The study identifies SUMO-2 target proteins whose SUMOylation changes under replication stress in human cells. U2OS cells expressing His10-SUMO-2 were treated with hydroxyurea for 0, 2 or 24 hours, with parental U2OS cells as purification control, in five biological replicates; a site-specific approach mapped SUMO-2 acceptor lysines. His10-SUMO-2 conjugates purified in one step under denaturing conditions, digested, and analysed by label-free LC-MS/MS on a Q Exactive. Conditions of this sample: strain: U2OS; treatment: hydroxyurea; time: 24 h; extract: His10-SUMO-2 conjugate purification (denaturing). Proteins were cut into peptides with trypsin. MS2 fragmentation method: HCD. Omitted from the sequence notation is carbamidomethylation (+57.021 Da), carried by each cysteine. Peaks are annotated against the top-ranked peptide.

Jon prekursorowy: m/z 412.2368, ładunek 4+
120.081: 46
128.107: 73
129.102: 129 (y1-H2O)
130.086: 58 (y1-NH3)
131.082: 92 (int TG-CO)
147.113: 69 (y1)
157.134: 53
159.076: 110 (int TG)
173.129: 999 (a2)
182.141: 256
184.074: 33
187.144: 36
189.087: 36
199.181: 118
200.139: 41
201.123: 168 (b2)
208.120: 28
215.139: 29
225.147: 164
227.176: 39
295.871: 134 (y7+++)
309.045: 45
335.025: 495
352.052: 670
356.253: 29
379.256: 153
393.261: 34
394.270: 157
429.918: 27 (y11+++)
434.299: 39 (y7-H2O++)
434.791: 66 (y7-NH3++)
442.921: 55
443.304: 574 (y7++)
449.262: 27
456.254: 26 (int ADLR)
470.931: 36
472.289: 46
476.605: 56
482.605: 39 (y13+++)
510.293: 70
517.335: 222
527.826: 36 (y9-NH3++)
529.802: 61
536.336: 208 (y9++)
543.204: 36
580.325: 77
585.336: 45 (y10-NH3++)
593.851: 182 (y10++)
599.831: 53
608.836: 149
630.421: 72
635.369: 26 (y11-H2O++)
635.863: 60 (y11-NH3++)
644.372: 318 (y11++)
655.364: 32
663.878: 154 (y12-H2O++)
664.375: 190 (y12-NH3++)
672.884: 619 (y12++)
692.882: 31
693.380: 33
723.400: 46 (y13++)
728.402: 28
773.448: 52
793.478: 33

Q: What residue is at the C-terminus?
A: Lysine, written K.

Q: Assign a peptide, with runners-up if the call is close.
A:
* TVTGTDADLRRLSLK [very high]

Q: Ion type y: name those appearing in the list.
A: y1, y7, y9, y10, y11, y12 and y13.